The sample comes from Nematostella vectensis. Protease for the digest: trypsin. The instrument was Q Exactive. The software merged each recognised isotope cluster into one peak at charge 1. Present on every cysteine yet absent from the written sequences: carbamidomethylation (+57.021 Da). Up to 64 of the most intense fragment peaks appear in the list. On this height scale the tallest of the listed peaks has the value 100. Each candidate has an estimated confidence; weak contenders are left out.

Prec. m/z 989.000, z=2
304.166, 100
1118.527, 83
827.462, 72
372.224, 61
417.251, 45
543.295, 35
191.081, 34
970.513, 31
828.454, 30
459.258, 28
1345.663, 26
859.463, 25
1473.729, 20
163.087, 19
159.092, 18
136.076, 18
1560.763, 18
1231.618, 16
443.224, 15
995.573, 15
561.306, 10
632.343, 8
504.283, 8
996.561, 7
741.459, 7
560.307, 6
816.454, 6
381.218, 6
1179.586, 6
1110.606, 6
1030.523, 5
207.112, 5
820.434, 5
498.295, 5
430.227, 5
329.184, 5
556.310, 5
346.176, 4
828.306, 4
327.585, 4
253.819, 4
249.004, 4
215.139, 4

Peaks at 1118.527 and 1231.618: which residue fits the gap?
Spacing 113.091 -> leucine or isoleucine (L/I), residue mass 113.084.

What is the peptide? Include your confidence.
[+43.0058]-FILSGANIMCPGLTSPGAK
P(correct): 90%
Next best: n/a

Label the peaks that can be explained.
163.087 -> a1, 191.081 -> b1, 215.139 -> int(LT), 304.166 -> b2, 329.184 -> int(LSGA), 372.224 -> y4, 417.251 -> b3, 459.258 -> y5, 504.283 -> b4, 543.295 -> b5-18, 560.307 -> y6, 561.306 -> b5, 632.343 -> b6, 827.462 -> y9, 859.463 -> b8, 1118.527 -> y11, 1231.618 -> y12, 1345.663 -> y13, 1473.729 -> y15, 1560.763 -> y16

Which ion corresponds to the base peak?
The peak at m/z 304.166 belongs to b2, i.e. the first 2 residues (FI), charge 1+.

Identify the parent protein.
Pre-PUA domain-containing protein (NEMVEDRAFT_v1g5623, A7T6F7), residues 48 to 66.

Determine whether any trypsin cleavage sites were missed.
The peptide contains none.